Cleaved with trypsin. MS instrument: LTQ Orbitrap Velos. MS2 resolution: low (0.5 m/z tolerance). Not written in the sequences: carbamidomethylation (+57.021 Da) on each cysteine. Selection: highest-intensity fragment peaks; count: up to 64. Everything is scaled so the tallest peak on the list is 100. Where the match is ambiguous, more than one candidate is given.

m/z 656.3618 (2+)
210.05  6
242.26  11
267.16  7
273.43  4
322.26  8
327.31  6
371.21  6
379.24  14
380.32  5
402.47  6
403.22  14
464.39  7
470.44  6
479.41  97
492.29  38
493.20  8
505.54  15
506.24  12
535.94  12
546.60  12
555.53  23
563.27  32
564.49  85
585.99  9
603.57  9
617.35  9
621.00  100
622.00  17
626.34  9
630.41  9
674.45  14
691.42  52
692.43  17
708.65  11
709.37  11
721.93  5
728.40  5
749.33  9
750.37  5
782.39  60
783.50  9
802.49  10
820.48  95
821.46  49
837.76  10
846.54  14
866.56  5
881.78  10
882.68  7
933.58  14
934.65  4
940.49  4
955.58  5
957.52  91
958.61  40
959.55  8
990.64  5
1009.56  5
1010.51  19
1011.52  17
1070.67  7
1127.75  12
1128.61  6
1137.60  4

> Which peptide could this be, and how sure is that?
- ALGIHEQALGFR, probability 99%

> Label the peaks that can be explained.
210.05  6 [unknown]
242.26  11 [b3]
267.16  7 [unknown]
273.43  4 [unknown]
322.26  8 [y2]
327.31  6 [a4]
371.21  6 [unknown]
379.24  14 [y3]
380.32  5 [y3 13C]
402.47  6 [unknown]
403.22  14 [unknown]
464.39  7 [a5]
470.44  6 [unknown]
479.41  97 [y8 2+]
492.29  38 [y4 or b5]
493.20  8 [unknown]
505.54  15 [unknown]
506.24  12 [unknown]
535.94  12 [y9 2+]
546.60  12 [unknown]
555.53  23 [unknown]
563.27  32 [y5]
564.49  85 [y10 2+]
585.99  9 [unknown]
603.57  9 [unknown]
617.35  9 [unknown]
621.00  100 [y11 2+]
622.00  17 [unknown]
626.34  9 [unknown]
630.41  9 [unknown]
674.45  14 [y6-NH3]
691.42  52 [y6]
692.43  17 [y6 13C]
708.65  11 [unknown]
709.37  11 [unknown]
721.93  5 [unknown]
728.40  5 [unknown]
749.33  9 [b7]
750.37  5 [b7 13C]
782.39  60 [unknown]
783.50  9 [unknown]
802.49  10 [b8-H2O or y7-H2O]
820.48  95 [y7]
821.46  49 [y7 13C]
837.76  10 [unknown]
846.54  14 [unknown]
866.56  5 [unknown]
881.78  10 [unknown]
882.68  7 [unknown]
933.58  14 [b9]
934.65  4 [b9 13C]
940.49  4 [y8-NH3]
955.58  5 [unknown]
957.52  91 [y8]
958.61  40 [y8 13C]
959.55  8 [unknown]
990.64  5 [b10]
1009.56  5 [unknown]
1010.51  19 [unknown]
1011.52  17 [unknown]
1070.67  7 [y9]
1127.75  12 [y10]
1128.61  6 [y10 13C]
1137.60  4 [b11]

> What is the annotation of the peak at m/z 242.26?
The ion observed at m/z 242.26 is b3. It represents the first 3 residues (ALG), charge 1+.

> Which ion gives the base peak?
m/z 621.00 is labelled y11 2+, which refers to the last 11 residues (LGIHEQALGFR), charge 2+.